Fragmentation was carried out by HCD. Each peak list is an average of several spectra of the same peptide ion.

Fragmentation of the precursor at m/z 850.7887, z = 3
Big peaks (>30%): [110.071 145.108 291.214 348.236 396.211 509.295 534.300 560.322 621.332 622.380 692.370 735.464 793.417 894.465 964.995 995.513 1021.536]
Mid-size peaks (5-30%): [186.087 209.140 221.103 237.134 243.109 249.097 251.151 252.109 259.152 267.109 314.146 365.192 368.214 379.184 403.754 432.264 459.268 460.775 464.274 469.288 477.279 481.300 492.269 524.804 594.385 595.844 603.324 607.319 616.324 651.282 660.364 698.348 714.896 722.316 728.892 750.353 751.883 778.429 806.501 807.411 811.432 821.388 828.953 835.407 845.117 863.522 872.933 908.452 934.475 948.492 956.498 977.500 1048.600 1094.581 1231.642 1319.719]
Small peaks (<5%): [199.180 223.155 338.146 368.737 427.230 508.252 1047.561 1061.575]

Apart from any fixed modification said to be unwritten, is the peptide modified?
Yes. Mods: an iTRAQ 4-plex tag on the N-terminus and an iTRAQ 4-plex tag on K23.

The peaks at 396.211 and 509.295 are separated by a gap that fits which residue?
Between the peaks lies a gap of 113.084, matching leucine or isoleucine (L/I), for which the residue mass is 113.084.

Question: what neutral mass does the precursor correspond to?
Using (m/z − 1.00728) × 3, the mass is 2549.344 Da.

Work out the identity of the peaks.
110.071 [immonium H] | 145.108 [whole tag] | 186.087 [GQ internal] | 209.140 [HV-CO internal] | 223.155 [HI-CO internal] | 237.134 [HV internal] | 243.109 [GGQ internal] | 249.097 [EH-H2O internal] | 251.151 [HI internal] | 259.152 [b1] | 267.109 [EH internal] | 291.214 [y1] | 314.146 [AGGQ internal] | 338.146 [AEH internal] | 348.236 [y2] | 368.214 [a2] | 379.184 [b2-NH3] | 396.211 [b2] | 403.754 [b6^2] | 432.264 [b7^2] | 459.268 [y3-H2O] | 460.775 [b8^2] | 477.279 [y3] | 481.300 [a3] | 492.269 [b3-NH3] | 509.295 [b3] | 524.804 [b9^2] | 534.300 [y4] | 560.322 [b10^2] | 594.385 [a4] | 595.844 [b11^2] | 603.324 [y5-H2O] | 607.319 [y11-H2O^2] | 616.324 [y11^2] | 621.332 [y5] | 622.380 [b4] | 660.364 [b12^2] | 692.370 [y6] | 728.892 [b13^2] | 735.464 [b5] | 751.883 [y14^2] | 778.429 [b14^2] | 793.417 [y7] | 806.501 [b6] | 828.953 [b15^2] | 845.117 [prec-NH3^3] | 863.522 [b7] | 872.933 [y17^2] | 894.465 [y8] | 908.452 [y18^2] | 964.995 [y19^2] | 977.500 [y9-H2O] | 995.513 [y9] | 1021.536 [y20^2] | 1048.600 [b9] | 1094.581 [y10] | 1231.642 [y11] | 1319.719 [b12]

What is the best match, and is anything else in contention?
[iTRAQ4plex]-NHIILAGGQAAEHVTTTASGEGK[iTRAQ4plex]
P(correct): 0.99